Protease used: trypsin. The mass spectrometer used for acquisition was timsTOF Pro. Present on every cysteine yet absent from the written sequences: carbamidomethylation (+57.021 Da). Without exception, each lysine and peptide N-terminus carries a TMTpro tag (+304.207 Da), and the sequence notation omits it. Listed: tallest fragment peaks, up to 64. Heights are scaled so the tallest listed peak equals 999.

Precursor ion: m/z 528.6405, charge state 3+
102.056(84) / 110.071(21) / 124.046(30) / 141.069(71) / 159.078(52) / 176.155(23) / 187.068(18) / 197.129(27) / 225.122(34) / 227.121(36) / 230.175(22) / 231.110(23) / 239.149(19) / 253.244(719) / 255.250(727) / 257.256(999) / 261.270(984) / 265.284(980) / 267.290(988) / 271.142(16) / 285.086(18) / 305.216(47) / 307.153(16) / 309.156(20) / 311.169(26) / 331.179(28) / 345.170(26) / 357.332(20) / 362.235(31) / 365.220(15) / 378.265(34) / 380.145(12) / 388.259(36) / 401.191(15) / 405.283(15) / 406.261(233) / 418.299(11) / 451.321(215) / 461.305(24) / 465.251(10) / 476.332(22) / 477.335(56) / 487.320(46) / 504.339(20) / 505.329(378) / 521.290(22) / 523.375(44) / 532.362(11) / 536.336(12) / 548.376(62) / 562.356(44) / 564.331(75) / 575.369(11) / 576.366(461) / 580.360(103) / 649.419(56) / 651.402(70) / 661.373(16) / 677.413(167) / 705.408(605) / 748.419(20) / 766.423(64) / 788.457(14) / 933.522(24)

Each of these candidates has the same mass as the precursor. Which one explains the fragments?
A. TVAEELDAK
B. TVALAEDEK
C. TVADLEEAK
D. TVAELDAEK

D. The counts of b and y ions that match are 5 for A, 5 for B, 6 for C and 9 for D.

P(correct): 99%
Marked peaks:
| m/z | ion |
|---|---|
| 451.321 | y1 |
| 580.360 | y2 |
| 651.402 | y3 |
| 766.423 | y4 |
| 406.261 | b1 |
| 505.329 | b2 |
| 576.366 | b3 |
| 705.408 | b4 |
| 933.522 | b6 |
| 562.356 | y2-H2O |
| 748.419 | y4-H2O |
| 487.320 | b2-H2O |
| 378.265 | a1 |
| 477.335 | a2 |
| 548.376 | a3 |
| 677.413 | a4 |
| 102.056 | imm. E |
| 305.216 | cleaved tag |